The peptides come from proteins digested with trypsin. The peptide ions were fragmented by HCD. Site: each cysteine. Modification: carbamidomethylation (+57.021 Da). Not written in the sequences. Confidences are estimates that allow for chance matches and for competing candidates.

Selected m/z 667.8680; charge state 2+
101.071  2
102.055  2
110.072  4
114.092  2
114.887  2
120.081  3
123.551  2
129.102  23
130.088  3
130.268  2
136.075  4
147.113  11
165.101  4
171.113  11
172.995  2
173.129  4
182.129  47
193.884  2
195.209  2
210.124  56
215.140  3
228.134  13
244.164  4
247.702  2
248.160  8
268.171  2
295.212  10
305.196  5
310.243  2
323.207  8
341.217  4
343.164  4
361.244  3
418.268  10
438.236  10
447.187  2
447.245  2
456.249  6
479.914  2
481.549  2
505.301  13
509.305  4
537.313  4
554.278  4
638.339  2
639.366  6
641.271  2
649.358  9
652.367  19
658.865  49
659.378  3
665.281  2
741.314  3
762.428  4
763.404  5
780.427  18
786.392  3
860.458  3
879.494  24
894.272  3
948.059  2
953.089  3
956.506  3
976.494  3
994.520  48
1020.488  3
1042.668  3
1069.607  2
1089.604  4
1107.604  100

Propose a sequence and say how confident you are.
(ac)-GKLDVQFSGLTK (probable); alternatively GK(ac)LDVQFSGLTK (outside chance)

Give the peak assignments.
imm(Q) = 101.071; imm(F) = 120.081; y1-H2O = 129.102; y1-NH3 = 130.088; y1 = 147.113; internal GL = 171.113; b2-H2O = 210.124; internal LT = 215.140; b2 = 228.134; y2 = 248.160; b3-H2O = 323.207; b3 = 341.217; internal DVQ = 343.164; y3 = 361.244; y4 = 418.268; b4-H2O = 438.236; b4 = 456.249; y5 = 505.301; y6 = 652.367; parent-H2O++ = 658.865; y7-NH3 = 763.404; y7 = 780.427; y8 = 879.494; y9 = 994.520; y10-H2O = 1089.604; y10 = 1107.604

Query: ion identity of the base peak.
Identity of m/z 1107.604: y10 - the last 10 residues (LDVQFSGLTK), charge 1+.

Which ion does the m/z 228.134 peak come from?
What appears at m/z 228.134 is b2, namely the first 2 residues (GK), charge 1+.

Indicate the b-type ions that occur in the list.
b2, b3 and b4.

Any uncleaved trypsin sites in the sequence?
1, after K2.